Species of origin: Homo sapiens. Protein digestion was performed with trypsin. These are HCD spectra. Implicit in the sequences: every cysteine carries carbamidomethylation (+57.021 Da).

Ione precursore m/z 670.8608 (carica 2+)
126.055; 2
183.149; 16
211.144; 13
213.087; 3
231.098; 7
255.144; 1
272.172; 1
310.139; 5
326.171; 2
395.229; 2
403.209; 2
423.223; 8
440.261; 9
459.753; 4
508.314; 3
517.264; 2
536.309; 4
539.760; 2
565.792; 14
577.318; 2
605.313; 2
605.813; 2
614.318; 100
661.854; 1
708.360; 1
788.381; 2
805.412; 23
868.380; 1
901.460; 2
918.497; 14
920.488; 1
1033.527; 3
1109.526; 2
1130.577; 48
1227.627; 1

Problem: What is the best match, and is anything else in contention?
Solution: IPPDLPMHPAPR - 0.99

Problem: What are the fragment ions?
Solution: y2 (272.17); y4 (440.26); y5 (577.32); y6 (708.36); y7 (805.41); y7++ (403.21); y8 (918.50); y8++ (459.75); y9 (1033.53); y9++ (517.26); y10 (1130.58); y10++ (565.79); y11 (1227.63); y11++ (614.32); b2 (211.14); b4 (423.22); b5 (536.31); b8 (901.46); y2-NH3 (255.14); y7-NH3 (788.38); y11-H2O++ (605.31); a2 (183.15); a4 (395.23); a5 (508.31); parent-H2O++ (661.85); internal PD (213.09); internal PPD (310.14); internal PDL (326.17); y11-H2O++ 13C (605.81)

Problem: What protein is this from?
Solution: Ubiquitin carboxyl-terminal hydrolase 25 (USP25, Q9UHP3), residues 527 to 538.